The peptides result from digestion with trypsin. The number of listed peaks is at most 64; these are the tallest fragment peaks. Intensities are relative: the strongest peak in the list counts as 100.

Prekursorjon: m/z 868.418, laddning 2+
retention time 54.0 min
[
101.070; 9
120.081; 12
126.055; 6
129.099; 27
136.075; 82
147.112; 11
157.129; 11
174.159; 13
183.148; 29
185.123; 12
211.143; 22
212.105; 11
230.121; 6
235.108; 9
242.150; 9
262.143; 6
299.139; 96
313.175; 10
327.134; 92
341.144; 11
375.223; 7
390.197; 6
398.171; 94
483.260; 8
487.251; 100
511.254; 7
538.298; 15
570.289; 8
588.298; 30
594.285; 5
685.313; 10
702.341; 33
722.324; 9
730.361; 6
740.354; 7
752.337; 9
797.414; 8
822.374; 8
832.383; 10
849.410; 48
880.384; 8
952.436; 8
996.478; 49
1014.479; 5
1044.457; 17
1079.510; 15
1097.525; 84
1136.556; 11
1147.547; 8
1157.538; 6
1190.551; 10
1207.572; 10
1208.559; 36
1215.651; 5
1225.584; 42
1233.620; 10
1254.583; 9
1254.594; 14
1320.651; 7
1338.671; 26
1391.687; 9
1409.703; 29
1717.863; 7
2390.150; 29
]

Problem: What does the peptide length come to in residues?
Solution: It contains 14 residues.

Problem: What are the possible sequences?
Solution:
1. YYALQTFFNTPNEK [confident]

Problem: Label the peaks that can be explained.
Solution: 147.112 = y1 | 390.197 = y3 | 487.251 = y4 | 588.298 = y5 | 702.341 = y6 | 849.410 = y7 | 996.478 = y8 | 1097.525 = y9 | 1225.584 = y10 | 1338.671 = y11 | 1409.703 = y12 | 327.134 = b2 | 398.171 = b3 | 511.254 = b4 | 740.354 = b6 | 570.289 = y5-H2O | 685.313 = y6-NH3 | 832.383 = y7-NH3 | 1079.510 = y9-H2O | 1207.572 = y10-H2O | 1208.559 = y10-NH3 | 1320.651 = y11-H2O | 1391.687 = y12-H2O | 299.139 = a2 | 483.260 = a4 | 235.108 = YA internal | 242.150 = LQ internal | 341.144 = PNE internal | 101.070 = Q immonium | 120.081 = F immonium | 136.075 = Y immonium

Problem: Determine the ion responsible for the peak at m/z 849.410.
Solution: For m/z 849.410, the assignment is y7: the last 7 residues (FNTPNEK), charge 1+.

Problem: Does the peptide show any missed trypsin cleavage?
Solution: Count: 0.

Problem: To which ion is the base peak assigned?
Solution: The signal at m/z 487.251 corresponds to y4, namely the last 4 residues (PNEK), charge 1+.

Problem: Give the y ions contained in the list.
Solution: y1, y3, y4, y5, y6, y7, y8, y9, y10, y11 and y12.